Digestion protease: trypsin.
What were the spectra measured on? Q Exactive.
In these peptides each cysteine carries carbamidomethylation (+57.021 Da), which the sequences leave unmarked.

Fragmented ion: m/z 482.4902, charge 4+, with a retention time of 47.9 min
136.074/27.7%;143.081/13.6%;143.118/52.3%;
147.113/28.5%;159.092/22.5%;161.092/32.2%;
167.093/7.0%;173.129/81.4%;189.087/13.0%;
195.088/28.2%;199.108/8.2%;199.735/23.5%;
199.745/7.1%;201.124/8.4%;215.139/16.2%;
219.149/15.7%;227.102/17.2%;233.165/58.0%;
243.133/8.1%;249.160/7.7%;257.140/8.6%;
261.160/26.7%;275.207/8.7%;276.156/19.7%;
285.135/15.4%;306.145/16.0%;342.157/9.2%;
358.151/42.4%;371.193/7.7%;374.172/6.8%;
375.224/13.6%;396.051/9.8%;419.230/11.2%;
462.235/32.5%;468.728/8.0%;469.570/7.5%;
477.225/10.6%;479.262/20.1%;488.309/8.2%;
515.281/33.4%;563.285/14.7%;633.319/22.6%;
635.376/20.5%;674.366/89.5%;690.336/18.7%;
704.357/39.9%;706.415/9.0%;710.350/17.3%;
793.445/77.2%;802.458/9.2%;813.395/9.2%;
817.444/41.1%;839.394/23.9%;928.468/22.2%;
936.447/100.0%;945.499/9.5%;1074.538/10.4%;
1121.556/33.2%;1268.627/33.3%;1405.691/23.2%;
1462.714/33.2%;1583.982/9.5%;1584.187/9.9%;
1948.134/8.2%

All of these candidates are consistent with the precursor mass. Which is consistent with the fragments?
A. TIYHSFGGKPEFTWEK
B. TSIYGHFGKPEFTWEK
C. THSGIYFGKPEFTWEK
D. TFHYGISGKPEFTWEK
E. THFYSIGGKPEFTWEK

Which one? B, TSIYGHFGKPEFTWEK. How many b and y ions match? 10 for A, 14 for B, 10 for C, 9 for D and 9 for E.

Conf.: confident, 99%
Peaks accounted for:
y7	936.447
internal-YGH	358.151
y10	1268.627
y9	1121.556
y12	1462.714
y3	462.235
a2	161.092
y1	147.113
imm. Y	136.074
y6	839.394
y11	1405.691
imm. W	159.092
y2	276.156
y5	710.350
y4	563.285
b2	189.087
y13²⁺	813.395
internal-GHF	342.157
y7²⁺	468.728
internal-PEF	374.172
Probable co-eluting peptide: LFLEQLANDEKK (3+, m/z 483.26): b2 261.160, y2 275.207, y5 633.319, y6 704.357, y7 817.444, y8 945.499, y9 1074.538